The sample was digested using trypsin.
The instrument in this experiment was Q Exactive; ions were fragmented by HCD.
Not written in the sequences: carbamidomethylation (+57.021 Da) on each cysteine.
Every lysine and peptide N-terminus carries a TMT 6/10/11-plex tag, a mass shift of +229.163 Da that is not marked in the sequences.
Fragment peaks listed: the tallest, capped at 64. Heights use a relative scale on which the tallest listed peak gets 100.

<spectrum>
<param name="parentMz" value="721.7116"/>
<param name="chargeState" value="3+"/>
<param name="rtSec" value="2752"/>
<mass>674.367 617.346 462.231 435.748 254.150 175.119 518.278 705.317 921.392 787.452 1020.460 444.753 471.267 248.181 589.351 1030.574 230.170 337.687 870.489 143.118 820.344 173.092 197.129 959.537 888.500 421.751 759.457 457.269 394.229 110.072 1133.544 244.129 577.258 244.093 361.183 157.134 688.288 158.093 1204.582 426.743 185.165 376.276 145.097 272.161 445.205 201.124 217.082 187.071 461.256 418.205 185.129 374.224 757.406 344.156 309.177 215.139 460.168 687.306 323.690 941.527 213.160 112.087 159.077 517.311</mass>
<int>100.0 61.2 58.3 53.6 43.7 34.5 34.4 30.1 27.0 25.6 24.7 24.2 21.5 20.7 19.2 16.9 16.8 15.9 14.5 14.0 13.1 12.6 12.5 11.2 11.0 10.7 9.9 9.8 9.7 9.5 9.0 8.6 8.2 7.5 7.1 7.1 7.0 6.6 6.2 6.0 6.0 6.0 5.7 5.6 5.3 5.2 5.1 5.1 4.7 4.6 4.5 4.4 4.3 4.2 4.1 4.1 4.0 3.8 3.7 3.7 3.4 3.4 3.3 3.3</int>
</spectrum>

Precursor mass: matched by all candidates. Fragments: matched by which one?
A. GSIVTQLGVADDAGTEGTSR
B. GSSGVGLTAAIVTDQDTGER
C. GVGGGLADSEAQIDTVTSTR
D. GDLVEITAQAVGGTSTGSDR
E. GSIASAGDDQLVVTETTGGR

B

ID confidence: 99%
Peak identities:
674.367  b6
617.346  b5
462.231  y4
254.150  internal-GLT-H2O
175.119  y1
518.278  b4
705.317  y6
921.392  y8
787.452  b7
1020.460  y9
589.351  a5
1030.574  b10
230.170  cleaved tag
870.489  b8-H2O
820.344  y7
173.092  internal-TA
197.129  internal-LT-H2O
959.537  b9
888.500  b8
759.457  a7
1133.544  y10
244.129  internal-SGV
577.258  y5
244.093  internal-DQ
361.183  y3
157.134  internal-AI-CO
688.288  y6-NH3
158.093  y1-NH3
1204.582  y11
185.165  internal-IV-CO
145.097  internal-TA-CO
272.161  internal-GLT
445.205  y4-NH3
201.124  internal-VT
217.082  internal-TD
187.071  internal-GE
461.256  b3
185.129  internal-AI
374.224  b2
344.156  y3-NH3
215.139  internal-LT
460.168  internal-TDQD
687.306  y6-H2O
941.527  b9-H2O
213.160  internal-IV
112.087  R-NH3 immonium
159.077  internal-TG